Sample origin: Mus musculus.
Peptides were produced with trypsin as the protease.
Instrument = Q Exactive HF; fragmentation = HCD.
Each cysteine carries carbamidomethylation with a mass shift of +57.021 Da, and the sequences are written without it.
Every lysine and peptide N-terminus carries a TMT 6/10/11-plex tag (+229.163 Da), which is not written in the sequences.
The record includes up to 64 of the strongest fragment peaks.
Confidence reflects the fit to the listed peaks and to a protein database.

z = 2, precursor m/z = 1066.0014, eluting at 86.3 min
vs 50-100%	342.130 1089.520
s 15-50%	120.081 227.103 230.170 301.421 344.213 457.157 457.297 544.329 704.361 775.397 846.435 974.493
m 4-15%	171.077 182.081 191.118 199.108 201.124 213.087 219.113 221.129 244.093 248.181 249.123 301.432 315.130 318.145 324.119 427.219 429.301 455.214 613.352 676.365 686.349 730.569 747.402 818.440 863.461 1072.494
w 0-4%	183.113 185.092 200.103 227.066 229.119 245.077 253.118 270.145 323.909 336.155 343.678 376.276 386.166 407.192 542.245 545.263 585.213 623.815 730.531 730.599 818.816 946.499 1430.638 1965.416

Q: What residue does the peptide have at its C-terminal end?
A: The residue is tyrosine (Y).

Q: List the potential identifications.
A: NISCAAQDPEDLSTFAY [firm]

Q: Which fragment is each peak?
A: 120.081 imm(F), 182.081 y1+, 183.113 int IS-H2O, 185.092 int DP-CO, 191.118 int FA-CO, 199.108 int PE-CO, 200.103 int AQ, 201.124 int IS, 213.087 int DP, 219.113 int FA, 221.129 int TF-CO, 227.066 int ED-H2O, 227.103 int PE, 229.119 int DL, 230.170 tag ion, 244.093 int QD, 245.077 int ED, 249.123 int TF, 253.118 y2+, 315.130 int AQD, 318.145 int STF-H2O, 324.119 int DPE-H2O, 336.155 int STF, 342.130 int DPE, 344.213 b1+, 386.166 int AAQD, 407.192 int STFA, 429.301 a2+, 455.214 int PEDL, 457.157 int DPED, 457.297 b2+, 542.245 int PEDLS, 544.329 b3+, 676.365 a4+, 686.349 b4-H2O+, 704.361 b4+, 747.402 a5+, 775.397 b5+, 818.440 a6+, 846.435 b6+, 946.499 a7+, 974.493 b7+, 1072.494 b8-NH3+, 1089.520 b8+, 1430.638 b11+

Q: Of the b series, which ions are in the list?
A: b1, b2, b3, b4, b5, b6, b7, b8 and b11.

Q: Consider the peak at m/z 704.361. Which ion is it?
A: m/z 704.361 is identified as b4+, representing the first 4 residues (NISC), charge 1+.

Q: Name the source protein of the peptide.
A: Ankyrin repeat and sterile alpha motif domain-containing protein 1B (Anks1b, Q8BIZ1), residues 1131 to 1147.

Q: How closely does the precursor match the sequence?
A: The expected m/z is 1065.9962, making the error +4.9 ppm.